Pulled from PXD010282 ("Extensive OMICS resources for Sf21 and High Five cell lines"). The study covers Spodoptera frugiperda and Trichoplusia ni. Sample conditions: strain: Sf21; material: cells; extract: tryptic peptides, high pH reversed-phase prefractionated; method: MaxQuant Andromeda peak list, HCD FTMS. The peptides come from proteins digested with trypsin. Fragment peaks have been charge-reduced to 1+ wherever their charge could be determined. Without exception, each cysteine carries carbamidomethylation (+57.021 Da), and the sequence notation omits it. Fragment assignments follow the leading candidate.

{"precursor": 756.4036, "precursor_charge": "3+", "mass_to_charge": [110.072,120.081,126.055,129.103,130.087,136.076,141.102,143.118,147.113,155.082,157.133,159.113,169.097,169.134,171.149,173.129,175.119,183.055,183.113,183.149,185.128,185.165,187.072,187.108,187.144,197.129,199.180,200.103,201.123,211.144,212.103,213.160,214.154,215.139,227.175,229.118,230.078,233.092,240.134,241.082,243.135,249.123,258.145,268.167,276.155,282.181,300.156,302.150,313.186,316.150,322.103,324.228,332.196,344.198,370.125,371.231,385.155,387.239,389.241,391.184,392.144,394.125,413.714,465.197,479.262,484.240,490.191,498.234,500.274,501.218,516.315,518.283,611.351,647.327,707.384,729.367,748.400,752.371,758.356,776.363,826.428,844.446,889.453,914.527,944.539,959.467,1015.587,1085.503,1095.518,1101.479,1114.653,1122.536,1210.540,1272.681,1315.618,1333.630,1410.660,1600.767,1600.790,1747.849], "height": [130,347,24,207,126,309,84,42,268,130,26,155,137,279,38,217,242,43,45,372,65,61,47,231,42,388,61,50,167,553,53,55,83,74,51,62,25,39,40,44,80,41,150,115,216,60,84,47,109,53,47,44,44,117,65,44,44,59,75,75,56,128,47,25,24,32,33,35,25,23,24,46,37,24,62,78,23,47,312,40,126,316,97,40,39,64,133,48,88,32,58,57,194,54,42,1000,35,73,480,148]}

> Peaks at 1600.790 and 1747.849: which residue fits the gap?
Gap 147.059: phenylalanine (F), residue mass 147.068.

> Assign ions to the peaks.
1333.630: y(11), 211.144: b(2), 1600.790: y(14), 183.149: a(2), 120.081: Imm-F, 844.446: y(7), 136.076: Imm-Y, 175.119: y(1), 1747.849: y(15), 110.072: Imm-H, 344.198: PVF internal, 268.167: PGL internal, 959.467: y(8), 707.384: y(6), 1122.536: y(9), 752.371: y(13)^2, 302.150: FPG internal, 324.228: b(3), 490.191: PNYN[Deamidated] internal, 479.262: PGLPN internal

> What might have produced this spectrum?
IPIPVFPGLPNYN[Deamidated]HGNYVVR [99%]

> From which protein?
Electron transfer flavoprotein-ubiquinone oxidoreductase (LOC118271227, A0A9R0EM31, Spodoptera frugiperda), residues 144 to 163.